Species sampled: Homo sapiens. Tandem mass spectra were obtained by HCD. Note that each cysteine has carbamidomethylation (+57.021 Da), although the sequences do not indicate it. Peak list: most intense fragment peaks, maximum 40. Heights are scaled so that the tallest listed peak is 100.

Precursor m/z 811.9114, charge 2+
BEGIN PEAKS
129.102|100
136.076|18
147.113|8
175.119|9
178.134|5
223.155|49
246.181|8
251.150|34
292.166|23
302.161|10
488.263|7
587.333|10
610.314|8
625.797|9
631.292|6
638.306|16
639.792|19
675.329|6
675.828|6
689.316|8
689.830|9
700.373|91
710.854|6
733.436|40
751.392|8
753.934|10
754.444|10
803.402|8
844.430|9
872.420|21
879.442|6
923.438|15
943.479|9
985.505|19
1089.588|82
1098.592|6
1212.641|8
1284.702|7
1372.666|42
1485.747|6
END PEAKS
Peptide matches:
1. HICNLLGDPNSQVR, probability 0.90
PTMs: only the fixed ones | Calculated monoisotopic mass: 1621.7995 Da | Error: +5.4 ppm | Backbone bonds with an ion: 8 of 13 | Protein match: CLIP-associating protein 1 (CLASP1, Q7Z460) | Protein positions: 171-184 | Species: Homo sapiens
What each peak is:
- y(1), 175.12
- a(2), 223.16
- b(2), 251.15
- a(5), 610.31
- b(5), 638.31
- y(6), 700.37
- b(6), 751.39
- precursor-NH3^2, 803.40
- y(8), 872.42
- b(8), 923.44
- y(9), 985.51
- y(10), 1098.59
- y(11), 1212.64
- y(12), 1372.67
- y(13), 1485.75